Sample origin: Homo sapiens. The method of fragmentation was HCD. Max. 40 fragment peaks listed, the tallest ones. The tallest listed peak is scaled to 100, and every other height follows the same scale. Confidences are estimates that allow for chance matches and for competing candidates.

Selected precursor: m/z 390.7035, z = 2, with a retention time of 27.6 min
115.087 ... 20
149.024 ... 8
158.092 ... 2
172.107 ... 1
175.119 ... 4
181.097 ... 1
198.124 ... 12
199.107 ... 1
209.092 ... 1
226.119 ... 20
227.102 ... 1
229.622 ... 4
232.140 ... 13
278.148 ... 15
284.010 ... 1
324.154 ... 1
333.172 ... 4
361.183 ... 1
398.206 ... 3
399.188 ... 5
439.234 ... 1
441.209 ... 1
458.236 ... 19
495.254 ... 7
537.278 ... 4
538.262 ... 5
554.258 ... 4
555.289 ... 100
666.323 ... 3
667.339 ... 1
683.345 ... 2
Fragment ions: 158.092 (y1-NH3), 175.119 (y1), 198.124 (a2), 199.107 (PE-CO internal), 209.092 (b2-NH3), 226.119 (b2), 227.102 (PE internal), 229.622 (y4^2), 232.140 (y2), 278.148 (y5^2), 324.154 (PPE internal), 333.172 (y6-H2O^2), 361.183 (y3), 441.209 (y4-NH3), 458.236 (y4), 537.278 (y5-H2O), 538.262 (y5-NH3), 555.289 (y5), 666.323 (y6-NH3), 683.345 (y6)
Ranked matches:
#1 PQPPEGR: 0.99
PTMs: none; Molecular formula: C33H53N11O11; Explained intensity: 80%; Backbone bonds with an ion: 6 of 6; Protein: Phosphatidylinositol polyphosphate 5-phosphatase type IV (INPP5E, Q9NRR6); Protein positions: 15-21; Taxon: Homo sapiens; Neutral mass: 779.392 Da; Residues whose order the peaks leave open: none